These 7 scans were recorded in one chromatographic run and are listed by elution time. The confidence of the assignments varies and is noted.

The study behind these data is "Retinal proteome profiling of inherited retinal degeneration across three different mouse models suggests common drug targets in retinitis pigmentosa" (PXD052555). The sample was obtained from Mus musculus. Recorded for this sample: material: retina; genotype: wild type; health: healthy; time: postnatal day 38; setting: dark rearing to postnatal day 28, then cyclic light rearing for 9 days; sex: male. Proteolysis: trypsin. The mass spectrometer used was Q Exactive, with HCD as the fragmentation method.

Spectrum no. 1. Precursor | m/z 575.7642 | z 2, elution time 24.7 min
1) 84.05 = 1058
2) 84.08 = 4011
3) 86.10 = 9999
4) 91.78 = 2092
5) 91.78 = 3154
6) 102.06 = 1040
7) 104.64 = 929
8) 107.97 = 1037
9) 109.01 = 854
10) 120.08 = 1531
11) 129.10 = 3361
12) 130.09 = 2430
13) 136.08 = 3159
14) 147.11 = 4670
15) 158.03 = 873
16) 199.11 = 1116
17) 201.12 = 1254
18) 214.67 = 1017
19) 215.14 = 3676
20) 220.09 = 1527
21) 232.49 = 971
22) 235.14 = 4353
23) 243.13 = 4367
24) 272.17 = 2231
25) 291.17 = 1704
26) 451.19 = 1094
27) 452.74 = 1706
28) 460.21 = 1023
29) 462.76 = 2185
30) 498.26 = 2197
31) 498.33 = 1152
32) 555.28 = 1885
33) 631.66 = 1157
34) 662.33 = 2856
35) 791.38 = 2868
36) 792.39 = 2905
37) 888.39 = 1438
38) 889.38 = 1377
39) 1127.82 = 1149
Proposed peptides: no peptide assigned

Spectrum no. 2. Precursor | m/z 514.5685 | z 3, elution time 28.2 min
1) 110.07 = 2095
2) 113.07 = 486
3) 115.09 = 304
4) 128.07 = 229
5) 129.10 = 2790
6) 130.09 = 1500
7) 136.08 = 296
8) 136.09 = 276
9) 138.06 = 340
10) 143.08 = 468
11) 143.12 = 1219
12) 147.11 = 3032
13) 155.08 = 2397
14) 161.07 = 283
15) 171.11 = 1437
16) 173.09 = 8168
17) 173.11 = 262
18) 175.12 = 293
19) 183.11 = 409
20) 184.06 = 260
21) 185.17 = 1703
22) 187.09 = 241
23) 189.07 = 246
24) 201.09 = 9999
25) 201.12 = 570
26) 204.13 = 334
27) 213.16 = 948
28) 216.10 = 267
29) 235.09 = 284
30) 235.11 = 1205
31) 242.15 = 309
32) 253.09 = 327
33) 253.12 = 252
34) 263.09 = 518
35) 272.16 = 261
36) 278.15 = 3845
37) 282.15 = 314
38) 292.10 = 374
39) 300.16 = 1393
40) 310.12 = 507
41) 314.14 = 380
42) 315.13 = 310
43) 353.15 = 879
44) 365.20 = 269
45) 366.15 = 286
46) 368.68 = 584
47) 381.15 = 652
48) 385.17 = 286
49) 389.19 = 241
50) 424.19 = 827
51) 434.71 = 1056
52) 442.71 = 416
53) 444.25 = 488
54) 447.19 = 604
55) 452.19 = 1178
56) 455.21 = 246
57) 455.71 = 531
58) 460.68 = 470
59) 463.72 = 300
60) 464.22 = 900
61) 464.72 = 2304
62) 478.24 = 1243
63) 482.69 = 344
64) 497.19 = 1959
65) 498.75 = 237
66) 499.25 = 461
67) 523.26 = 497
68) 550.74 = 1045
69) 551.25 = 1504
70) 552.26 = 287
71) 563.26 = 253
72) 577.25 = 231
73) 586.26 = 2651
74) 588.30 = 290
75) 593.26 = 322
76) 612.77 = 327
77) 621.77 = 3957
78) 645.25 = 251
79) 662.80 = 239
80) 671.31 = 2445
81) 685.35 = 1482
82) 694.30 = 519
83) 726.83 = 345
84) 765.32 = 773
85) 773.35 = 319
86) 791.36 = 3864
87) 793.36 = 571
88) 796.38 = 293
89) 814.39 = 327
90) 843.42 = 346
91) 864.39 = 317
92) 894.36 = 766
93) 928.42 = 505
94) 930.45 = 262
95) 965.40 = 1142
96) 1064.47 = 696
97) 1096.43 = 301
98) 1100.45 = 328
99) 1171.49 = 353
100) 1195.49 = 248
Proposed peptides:
1. AEVAAGDHPTDAEMK, confident
Precursor error: +0.6 ppm | Protein: Peptidyl-prolyl cis-trans isomerase FKBP4 (Fkbp4, P30416) | Protein's organism: Mus musculus
Peak assignments: 110.07 imm(H) | 115.09 int AA-28 | 129.10 y1-18 | 130.09 y1-17 | 143.08 int AA | 143.12 int VA-28 | 147.11 y1 | 171.11 int VA | 173.09 a2 | 201.09 b2 | 242.15 int VAA | 253.09 int DH | 272.16 a3 | 278.15 y2 | 282.15 b3-18 | 300.16 b3 | 310.12 int GDH | 314.14 int PTD | 315.13 int AAGD | 381.15 int AGDH | 385.17 int PTDA | 389.19 y3-18 | 455.71 y8-18^2+ | 464.72 y8^2+ | 478.24 y4 | 499.25 b6 | 550.74 y10^2+ | 577.25 y11-18^2+ | 586.26 y11^2+ | 593.26 y5 | 612.77 y12-18^2+ | 621.77 y12^2+ | 645.25 int PTDAEM | 671.31 y13^2+ | 726.83 y14-18^2+ | 773.35 y7-18 | 791.36 y7 | 928.42 y8 | 1064.47 b11
Likely co-fragmented peptide: LVEPGSPAEK (2+, m/z 513.78): 213.16 b2 | 444.25 y4 | 588.30 y6 | 685.35 y7 | 814.39 y8

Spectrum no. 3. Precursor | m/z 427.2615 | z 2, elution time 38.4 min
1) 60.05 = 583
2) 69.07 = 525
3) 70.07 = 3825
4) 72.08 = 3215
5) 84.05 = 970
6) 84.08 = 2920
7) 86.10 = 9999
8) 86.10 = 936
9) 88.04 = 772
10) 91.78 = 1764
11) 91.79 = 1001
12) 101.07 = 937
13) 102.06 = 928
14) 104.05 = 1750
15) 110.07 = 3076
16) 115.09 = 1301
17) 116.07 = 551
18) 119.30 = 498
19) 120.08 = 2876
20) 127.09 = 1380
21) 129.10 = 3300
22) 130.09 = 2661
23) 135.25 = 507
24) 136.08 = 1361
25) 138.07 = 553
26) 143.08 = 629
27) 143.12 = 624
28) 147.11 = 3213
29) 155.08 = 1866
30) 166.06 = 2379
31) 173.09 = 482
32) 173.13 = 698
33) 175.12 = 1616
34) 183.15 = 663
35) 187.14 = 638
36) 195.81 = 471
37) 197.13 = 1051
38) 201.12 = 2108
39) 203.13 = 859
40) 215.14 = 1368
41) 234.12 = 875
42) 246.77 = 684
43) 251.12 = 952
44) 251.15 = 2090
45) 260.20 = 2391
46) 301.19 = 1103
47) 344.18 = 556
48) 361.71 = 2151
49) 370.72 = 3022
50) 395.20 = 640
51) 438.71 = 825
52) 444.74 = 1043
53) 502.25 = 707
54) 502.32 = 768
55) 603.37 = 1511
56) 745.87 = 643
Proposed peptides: not identified

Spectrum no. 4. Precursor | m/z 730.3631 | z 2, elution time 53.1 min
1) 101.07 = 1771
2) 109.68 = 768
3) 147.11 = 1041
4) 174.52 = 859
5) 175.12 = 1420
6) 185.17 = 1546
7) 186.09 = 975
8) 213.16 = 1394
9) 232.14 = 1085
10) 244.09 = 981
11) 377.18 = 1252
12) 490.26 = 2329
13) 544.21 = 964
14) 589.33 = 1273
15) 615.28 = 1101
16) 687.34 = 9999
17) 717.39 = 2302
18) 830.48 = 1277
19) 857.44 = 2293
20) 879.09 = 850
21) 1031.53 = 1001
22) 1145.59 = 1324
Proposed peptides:
1. ANENSNIQVLSDR, confident
Precursor error: +3.7 ppm | Protein: Pre-mRNA 3'-end-processing factor FIP1 (Fip1l1, Q9D824) | Protein's organism: Mus musculus
Peak assignments: 101.07 imm(Q) | 175.12 y1 | 186.09 b2 | 377.18 y3 | 490.26 y4 | 589.33 y5 | 717.39 y6 | 830.48 y7 | 1145.59 y10

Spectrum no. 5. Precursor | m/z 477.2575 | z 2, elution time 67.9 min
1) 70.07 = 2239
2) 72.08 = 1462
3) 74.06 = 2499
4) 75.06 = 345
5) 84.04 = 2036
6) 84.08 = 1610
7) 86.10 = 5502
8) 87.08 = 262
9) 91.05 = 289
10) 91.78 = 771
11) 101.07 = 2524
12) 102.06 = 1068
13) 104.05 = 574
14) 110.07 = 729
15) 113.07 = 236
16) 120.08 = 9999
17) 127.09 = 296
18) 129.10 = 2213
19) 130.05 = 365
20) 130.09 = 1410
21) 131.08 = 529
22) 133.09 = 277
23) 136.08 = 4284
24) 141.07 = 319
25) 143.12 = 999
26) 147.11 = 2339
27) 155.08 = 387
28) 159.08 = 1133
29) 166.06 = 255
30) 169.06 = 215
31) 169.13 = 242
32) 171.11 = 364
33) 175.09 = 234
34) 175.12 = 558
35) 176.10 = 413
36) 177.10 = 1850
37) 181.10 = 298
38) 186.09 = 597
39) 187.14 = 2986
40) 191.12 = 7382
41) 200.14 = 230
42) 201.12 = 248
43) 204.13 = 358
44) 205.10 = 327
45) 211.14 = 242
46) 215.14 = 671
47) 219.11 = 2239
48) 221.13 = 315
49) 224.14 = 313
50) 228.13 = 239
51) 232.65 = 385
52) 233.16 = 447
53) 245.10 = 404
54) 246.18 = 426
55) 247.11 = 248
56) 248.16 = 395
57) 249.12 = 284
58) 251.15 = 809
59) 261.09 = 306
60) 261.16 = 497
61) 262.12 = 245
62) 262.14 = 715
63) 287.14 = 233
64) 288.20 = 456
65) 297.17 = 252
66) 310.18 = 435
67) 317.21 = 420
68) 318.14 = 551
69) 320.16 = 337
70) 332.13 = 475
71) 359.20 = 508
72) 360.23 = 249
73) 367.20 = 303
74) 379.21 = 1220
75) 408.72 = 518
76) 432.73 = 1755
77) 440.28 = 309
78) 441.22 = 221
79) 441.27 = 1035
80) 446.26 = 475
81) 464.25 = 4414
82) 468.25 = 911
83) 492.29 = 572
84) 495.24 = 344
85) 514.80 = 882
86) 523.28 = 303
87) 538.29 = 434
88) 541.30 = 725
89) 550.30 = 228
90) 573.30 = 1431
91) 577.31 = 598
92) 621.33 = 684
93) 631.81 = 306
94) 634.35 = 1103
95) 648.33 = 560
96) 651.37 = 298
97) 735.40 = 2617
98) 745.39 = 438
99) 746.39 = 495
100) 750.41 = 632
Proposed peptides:
1. AFTGLPGYK, confident
Precursor error: -1.4 ppm | Protein: Interphotoreceptor matrix proteoglycan 2 (Impg2, Q80XH2) | Protein's organism: Mus musculus
Peak assignments: 70.07 imm(P) | 74.06 imm(T) | 84.08 imm(K-17) | 86.10 imm(L/I) | 120.08 imm(F) | 127.09 int PG-28 | 129.10 y1-18 | 130.09 y1-17 | 131.08 int TG-28 | 136.08 imm(Y) | 141.07 int TG-18 | 143.12 int GL-28 | 147.11 y1 | 155.08 int PG | 159.08 int TG | 171.11 int GL | 191.12 a2 | 211.14 int LP | 219.11 b2 | 221.13 int FT-28 | 249.12 int FT | 310.18 y2 | 318.14 int PGY | 320.16 b3 | 359.20 y7-18^2+ | 367.20 y3 | 432.73 y8-18^2+ | 464.25 y4 | 468.25 parent-18^2+ | 634.35 y6 | 735.40 y7

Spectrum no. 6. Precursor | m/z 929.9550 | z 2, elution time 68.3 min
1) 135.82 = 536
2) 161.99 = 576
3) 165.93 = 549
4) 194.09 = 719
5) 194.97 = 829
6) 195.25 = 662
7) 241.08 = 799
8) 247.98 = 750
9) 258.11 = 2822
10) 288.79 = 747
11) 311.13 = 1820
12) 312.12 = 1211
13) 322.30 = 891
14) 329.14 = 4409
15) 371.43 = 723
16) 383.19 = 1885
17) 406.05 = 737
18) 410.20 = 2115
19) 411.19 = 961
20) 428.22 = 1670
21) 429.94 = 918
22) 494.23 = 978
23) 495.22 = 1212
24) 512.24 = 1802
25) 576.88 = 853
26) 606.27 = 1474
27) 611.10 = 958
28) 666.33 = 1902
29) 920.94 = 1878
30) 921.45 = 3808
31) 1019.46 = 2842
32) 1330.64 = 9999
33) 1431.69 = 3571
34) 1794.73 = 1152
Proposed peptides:
1. QEAVTPTLGDIQGGDTEK, probable
Precursor error: -0.1 ppm | Protein: Vesicular glutamate transporter 1 (Slc17a7, A0A1B0GRU0) | Protein's organism: Mus musculus
Peak assignments: 241.08 b2-17 | 258.11 b2 | 311.13 b3-18 | 312.12 b3-17 | 329.14 b3 | 410.20 b4-18 | 411.19 b4-17 | 428.22 b4 | 512.24 b5-17 | 606.27 y6 | 920.94 parent-18^2+ | 921.45 parent-17^2+ | 1019.46 y10 | 1330.64 y13 | 1431.69 y14

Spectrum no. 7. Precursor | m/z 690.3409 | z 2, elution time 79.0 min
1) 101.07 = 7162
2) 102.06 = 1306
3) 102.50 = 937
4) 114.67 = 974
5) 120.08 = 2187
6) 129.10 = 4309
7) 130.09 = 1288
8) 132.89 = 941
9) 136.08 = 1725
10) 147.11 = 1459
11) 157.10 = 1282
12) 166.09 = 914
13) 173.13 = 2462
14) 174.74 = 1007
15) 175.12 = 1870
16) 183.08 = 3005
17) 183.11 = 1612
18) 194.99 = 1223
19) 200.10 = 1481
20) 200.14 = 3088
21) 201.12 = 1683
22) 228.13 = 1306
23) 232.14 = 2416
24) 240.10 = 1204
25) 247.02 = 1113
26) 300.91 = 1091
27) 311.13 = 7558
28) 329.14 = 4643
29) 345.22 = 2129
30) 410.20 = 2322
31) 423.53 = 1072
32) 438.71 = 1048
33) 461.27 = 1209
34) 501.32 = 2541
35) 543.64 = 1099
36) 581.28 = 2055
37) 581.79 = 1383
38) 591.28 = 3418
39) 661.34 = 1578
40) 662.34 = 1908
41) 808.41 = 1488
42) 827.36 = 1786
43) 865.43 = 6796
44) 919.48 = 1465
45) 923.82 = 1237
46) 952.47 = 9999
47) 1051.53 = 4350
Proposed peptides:
1. EAQVSGFC[Carbamidomethyl]GVLGR, confident
Precursor error: +0.7 ppm | Protein: Retinal guanylyl cyclase 1 (Gucy2e, P52785) | Protein's organism: Mus musculus
Peak assignments: 101.07 imm(Q) | 102.06 a1 | 120.08 imm(F) | 129.10 int GV-28 | 157.10 int GV | 175.12 y1 | 183.08 b2-18 | 200.10 int AQ | 200.14 int QV-28 | 228.13 int QV | 232.14 y2 | 311.13 b3-18 | 329.14 b3 | 345.22 y3 | 410.20 b4-18 | 501.32 y5 | 581.28 y11-18^2+ | 581.79 y11-17^2+ | 661.34 y6 | 808.41 y7 | 865.43 y8 | 952.47 y9 | 1051.53 y10